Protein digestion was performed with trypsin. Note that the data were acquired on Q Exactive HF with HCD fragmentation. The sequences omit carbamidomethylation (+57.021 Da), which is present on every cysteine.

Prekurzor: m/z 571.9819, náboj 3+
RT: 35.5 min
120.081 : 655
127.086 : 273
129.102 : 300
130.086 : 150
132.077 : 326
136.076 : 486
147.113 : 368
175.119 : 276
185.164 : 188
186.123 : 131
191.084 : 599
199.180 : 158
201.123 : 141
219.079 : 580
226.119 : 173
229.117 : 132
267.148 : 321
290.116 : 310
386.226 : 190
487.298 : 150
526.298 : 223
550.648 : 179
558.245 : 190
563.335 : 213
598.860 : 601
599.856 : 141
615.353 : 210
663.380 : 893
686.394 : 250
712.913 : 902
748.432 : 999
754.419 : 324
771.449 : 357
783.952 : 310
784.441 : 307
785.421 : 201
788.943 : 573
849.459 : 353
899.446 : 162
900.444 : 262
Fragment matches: y1 +R (175.119), y6 (771.449), y6^2+ (386.226), y9^2+ +QLL (563.335), y10^2+ +A (598.860), y11^2+ +E (663.380), y12^2+ +V (712.913), y13^2+ +A (748.432), y14^2+ +A (783.952), b2 +M(ox)A (219.079), b3 +A (290.116), y6-NH3 (754.419), b3-CH4SO (226.119), a2 (191.084), precursor-CH4SO^3+ (550.648), internal-VE-CO (201.123), internal-VE (229.117)
Interpretation: M(ox)AAVEAQLLPETLRR
Probability: 0.99
Lower-ranked matches: none close
Calculated mass: 1712.9243 Da; Error: -0.3 ppm; Share of listed intensity explained: 53%; Bonds covered: 8 of 14; Observed mass: 1712.924 Da; Stretches of unproven order: Q7-L9, P10-R14